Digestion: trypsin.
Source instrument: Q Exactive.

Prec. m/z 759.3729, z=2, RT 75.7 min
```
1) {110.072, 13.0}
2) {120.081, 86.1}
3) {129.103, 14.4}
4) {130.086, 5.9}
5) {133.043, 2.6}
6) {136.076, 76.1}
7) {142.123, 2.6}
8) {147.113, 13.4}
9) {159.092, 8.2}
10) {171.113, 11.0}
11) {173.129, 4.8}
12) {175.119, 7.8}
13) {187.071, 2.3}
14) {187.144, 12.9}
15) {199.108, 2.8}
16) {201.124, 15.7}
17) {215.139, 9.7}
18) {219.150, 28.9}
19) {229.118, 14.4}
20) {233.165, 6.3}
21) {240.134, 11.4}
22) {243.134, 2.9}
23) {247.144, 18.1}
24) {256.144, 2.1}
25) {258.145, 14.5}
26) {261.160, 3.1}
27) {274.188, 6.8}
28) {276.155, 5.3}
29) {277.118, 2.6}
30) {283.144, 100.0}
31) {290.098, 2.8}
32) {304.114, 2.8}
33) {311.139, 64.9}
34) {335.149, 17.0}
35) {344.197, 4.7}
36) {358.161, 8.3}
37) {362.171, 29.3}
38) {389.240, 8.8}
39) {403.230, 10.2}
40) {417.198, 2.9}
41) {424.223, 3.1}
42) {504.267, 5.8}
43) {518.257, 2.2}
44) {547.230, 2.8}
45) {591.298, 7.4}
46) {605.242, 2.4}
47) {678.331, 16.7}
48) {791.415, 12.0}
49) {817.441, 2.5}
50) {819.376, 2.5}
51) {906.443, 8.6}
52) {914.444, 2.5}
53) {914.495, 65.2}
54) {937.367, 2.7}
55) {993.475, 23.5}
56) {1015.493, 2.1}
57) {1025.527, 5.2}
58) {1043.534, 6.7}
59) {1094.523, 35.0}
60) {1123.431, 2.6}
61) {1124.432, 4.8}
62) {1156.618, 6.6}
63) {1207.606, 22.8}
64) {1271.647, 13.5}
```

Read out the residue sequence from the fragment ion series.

Precursor m/z = 759.3729, charge = 2+, neutral mass = 1516.731 Da.

We read the y series from the C-terminus, starting from water plus a proton (19.018):
y1 147.113: +128.095 = K
y2 276.155: +129.042 = E
y3 389.240: +113.085 = L/I
y4 504.267: +115.027 = D
y5 591.298: +87.031 = S
y6 678.331: +87.033 = S
y7 791.415: +113.084 = L/I
y8 906.443: +115.028 = D
y9 993.475: +87.032 = S
y10 1094.523: +101.048 = T
y11 1207.606: +113.083 = L/I
Step from the final y ion to the whole peptide (MH+): 310.13 = possibly F + Y (order not shown)

The b ladder begins at 1.007 (a proton) and is read from the N-terminus:
b2 311.139: +310.132 = possibly F + Y (order not shown)
b3 424.223: +113.084 = L/I

Partial sequence: [310.132]LTSDLSSDLEK. Mass does not tell L from I, so L stands for either.

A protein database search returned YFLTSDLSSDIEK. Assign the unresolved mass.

310.132 Da is YF, whose residues add up to 310.132.
Peptide mass: 1516.730 Da (calculated).

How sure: 0.99
Peak annotations:
147.113: y1 +K
276.155: y2 +E
389.240: y3 +I
504.267: y4 +D
591.298: y5 +S
678.331: y6 +S
791.415: y7 +L
906.443: y8 +D
993.475: y9 +S
1094.523: y10 +T
1207.606: y11 +L
311.139: b2 +YF
424.223: b3 +L
129.103: y1-18
130.086: y1-17
258.145: y2-18
283.144: a2
173.129: LS-28 internal
187.144: LT-28 internal
201.124: LS internal
215.139: LT internal
229.118: DL internal
233.165: FL-28 internal
243.134: IE internal
261.160: FL internal
290.098: SSD internal
304.114: TSD internal
358.161: DIE internal
417.198: LTSD internal
120.081: immonium F
136.076: immonium Y